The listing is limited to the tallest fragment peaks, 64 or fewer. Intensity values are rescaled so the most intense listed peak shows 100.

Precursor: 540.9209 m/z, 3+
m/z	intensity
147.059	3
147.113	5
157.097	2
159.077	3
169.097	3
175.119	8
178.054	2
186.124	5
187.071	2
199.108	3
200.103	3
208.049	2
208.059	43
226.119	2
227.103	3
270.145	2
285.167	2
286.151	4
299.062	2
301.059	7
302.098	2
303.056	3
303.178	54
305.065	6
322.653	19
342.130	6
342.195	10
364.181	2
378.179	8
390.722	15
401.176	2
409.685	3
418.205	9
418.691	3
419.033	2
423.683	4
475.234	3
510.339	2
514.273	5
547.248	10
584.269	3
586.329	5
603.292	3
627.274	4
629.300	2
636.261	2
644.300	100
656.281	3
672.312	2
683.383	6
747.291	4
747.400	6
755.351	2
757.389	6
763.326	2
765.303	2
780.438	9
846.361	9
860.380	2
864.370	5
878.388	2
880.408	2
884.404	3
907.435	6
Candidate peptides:
#1 (+57.02)-VGTKC(+57.02)C(+57.02)TLPEDQR: 0.40
#2 VGTK(+57.02)C(+57.02)C(+57.02)TLPEDQR: 0.30
#3 another sequence or form: 0.30
Too few site-determining ions to place the modification firmly.
Measured neutral mass: 1619.741 Da
Identified fragments, taking the likeliest candidate:
mz,ion
175.119,y1
303.178,y2
418.205,y3
547.248,y4
644.300,y5
322.653,y5++
757.389,y6
157.097,b1
603.292,b5
763.326,b6
864.370,b7
285.167,y2-H2O
286.151,y2-NH3
401.176,y3-NH3
627.274,y5-NH3
846.361,b7-H2O
423.683,b7-H2O++
186.124,a2
159.077,internal GT
199.108,internal PE-CO
227.103,internal PE
342.130,internal PED

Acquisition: The sample is from Mus musculus. Sample conditions: material: cerebrospinal fluid. The digestion used trypsin. Peptides were fragmented with HCD and the spectra were recorded on Q Exactive HF.